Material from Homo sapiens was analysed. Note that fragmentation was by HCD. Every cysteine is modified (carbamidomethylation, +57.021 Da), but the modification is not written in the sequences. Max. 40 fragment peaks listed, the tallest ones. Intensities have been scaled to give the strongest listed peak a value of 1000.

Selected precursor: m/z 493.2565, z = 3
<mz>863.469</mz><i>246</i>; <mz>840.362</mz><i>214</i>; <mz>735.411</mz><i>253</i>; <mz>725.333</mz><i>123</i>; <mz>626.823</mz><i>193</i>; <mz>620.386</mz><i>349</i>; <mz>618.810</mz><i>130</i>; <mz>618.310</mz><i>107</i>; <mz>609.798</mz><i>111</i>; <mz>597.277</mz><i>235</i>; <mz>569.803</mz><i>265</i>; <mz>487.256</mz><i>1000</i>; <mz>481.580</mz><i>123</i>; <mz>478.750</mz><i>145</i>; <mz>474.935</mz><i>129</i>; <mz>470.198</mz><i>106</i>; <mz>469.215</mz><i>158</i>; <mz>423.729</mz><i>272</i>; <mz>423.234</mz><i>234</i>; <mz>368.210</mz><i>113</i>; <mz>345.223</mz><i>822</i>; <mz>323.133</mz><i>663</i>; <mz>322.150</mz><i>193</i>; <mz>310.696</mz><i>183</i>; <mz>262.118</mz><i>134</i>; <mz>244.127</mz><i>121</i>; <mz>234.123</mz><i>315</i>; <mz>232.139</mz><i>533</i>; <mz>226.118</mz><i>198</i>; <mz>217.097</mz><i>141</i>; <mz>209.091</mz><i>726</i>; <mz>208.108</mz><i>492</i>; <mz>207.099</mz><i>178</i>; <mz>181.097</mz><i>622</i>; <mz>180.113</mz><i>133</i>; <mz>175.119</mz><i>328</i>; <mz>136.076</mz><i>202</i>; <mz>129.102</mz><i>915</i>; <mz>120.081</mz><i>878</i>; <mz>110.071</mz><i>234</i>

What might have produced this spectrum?
QPNFQQDKFLGR
Match confidence: confident

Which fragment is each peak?
120.081 = immonium F; 175.119 = y1; 208.108 = b2-18; 209.091 = b2-17; 226.118 = b2; 232.139 = y2; 234.123 = internal NF-28; 244.127 = internal DK; 262.118 = internal NF; 310.696 = y5^2; 322.150 = b3-18; 323.133 = b3-17; 345.223 = y3; 368.210 = y6^2; 423.234 = y7-18^2; 423.729 = y7-17^2; 469.215 = b4-18; 470.198 = b4-17; 487.256 = p-18^3; 569.803 = y9^2; 597.277 = b5-18; 618.310 = y10-17^2; 618.810 = y10-17^2 M+1; 620.386 = y5; 626.823 = y10^2; 725.333 = b6-18; 735.411 = y6; 840.362 = b7-18; 863.469 = y7

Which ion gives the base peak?
At m/z 487.256: p-18^3, corresponding to the whole peptide after loss of water.

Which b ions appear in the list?
b2.

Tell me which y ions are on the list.
y1, y2, y3, y5, y6, y7, y9 and y10.

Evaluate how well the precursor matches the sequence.
The expected m/z is 493.2564, making the error +0.2 ppm.